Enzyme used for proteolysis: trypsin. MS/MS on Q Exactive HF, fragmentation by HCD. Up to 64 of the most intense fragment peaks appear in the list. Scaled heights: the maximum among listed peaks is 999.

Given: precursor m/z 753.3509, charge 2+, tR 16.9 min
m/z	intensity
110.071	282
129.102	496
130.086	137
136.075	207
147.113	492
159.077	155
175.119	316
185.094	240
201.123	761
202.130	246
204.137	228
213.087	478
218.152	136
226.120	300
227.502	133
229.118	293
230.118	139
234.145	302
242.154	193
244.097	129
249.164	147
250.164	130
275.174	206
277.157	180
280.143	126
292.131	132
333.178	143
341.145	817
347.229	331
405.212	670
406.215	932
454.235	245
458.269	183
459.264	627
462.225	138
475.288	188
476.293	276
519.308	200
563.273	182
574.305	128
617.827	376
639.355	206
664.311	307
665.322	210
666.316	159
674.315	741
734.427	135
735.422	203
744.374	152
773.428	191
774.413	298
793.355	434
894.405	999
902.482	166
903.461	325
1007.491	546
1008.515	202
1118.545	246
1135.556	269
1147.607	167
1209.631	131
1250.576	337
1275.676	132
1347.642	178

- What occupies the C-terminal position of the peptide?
  Lysine, K.

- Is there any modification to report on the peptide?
  No, none.

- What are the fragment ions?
  129.10 = y1-H2O, 130.09 = y1-NH3, 147.11 = y1, 159.08 = b2, 204.14 = y2, 333.18 = y3, 341.15 = int(PDQ), 462.23 = y4, 563.27 = y5, 664.31 = y6, 665.32 = y12-H2O 2+, 674.32 = y12 2+, 793.36 = y7, 894.41 = y8, 1007.49 = y9, 1135.56 = y10, 1250.58 = y11, 1347.64 = y12

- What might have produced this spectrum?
  SAPDQLTETTEEGK (almost certain)